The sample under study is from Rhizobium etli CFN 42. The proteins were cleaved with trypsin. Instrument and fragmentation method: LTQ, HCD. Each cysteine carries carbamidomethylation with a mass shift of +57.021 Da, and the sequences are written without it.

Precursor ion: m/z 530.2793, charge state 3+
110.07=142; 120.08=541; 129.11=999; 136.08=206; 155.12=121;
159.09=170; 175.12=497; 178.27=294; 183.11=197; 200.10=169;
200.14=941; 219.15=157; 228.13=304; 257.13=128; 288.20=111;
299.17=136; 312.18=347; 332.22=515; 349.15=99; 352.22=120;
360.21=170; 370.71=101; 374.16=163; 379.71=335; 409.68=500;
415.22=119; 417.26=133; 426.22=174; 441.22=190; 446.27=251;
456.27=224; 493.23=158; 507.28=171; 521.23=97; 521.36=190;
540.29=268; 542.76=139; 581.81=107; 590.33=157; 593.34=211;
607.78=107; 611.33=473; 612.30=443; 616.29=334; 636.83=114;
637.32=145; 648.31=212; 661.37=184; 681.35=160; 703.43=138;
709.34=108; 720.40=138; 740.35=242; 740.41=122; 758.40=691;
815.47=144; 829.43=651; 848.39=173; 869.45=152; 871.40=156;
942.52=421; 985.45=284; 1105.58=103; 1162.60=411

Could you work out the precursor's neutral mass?
1587.816 Da. Working: subtract the proton mass 1.00728 from the m/z, then multiply by 3.

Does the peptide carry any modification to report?
No modification to report.

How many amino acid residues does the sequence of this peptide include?
Its length is 14 residues.

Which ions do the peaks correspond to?
175.12 [y1 +R], 312.18 [y2 +H], 441.22 [y3 +E], 540.29 [y4 +V], 611.33 [y5 +A], 758.40 [y6 +F], 829.43 [y7 +A], 415.22 [y7 2+], 942.52 [y8 +L], 1105.58 [y9 +Y], 1162.60 [y10 +G], 581.81 [y10 2+], 681.35 [y12 2+ +AQ], 228.13 [b2 +NL], 299.17 [b3 +A], 636.83 [y11-H2O 2+], 637.32 [y11-NH3 2+], 200.14 [a2], 200.10 [int. AQ], 257.13 [int. AQG], 349.15 [int. QGY], 110.07 [imm H], 120.08 [imm F], 136.08 [imm Y]

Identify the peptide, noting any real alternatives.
{"NLAQGYLAFAVEHR": "99%"}

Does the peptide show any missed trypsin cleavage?
No.

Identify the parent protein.
Probable transcriptional regulator protein, TetR family (RHE_CH01019, Q2KBF7), residues 90 to 103.

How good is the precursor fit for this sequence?
From the calculated m/z, 530.2792, an error of +0.2 ppm follows.

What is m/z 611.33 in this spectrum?
Peak m/z 611.33 -> y5: the last 5 residues (AVEHR), charge 1+.